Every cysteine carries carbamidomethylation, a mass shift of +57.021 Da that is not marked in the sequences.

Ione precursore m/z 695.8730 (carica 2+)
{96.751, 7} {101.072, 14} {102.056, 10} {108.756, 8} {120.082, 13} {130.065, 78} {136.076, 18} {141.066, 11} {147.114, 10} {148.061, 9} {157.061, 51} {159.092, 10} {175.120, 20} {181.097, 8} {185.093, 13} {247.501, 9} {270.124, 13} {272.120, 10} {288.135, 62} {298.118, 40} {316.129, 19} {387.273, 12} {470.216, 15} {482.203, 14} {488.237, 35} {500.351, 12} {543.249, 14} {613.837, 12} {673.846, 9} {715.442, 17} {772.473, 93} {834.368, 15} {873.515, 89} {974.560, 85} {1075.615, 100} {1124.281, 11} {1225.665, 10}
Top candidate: EWTTTGNTLVLR - 99%
Modifications: none
Formula: C61H99N17O20
Precursor mass error: +4.5 ppm
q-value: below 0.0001
Neutral mass: 1389.731 Da
Labelled peaks:
a1	102.056
imm W	159.092
y1	175.120
a2	288.135
b2-H2O	298.118
b2	316.129
y3	387.273
y4	500.351
y6	715.442
y7	772.473
y8	873.515
y9	974.560
y10	1075.615

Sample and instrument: Taxonomy: Mus musculus. Recorded for this sample: strain: RENCA; tumor type: renal cancer; extract: membrane-enriched fraction. The enzyme used for digestion was trypsin. Setup: Q Exactive, HCD.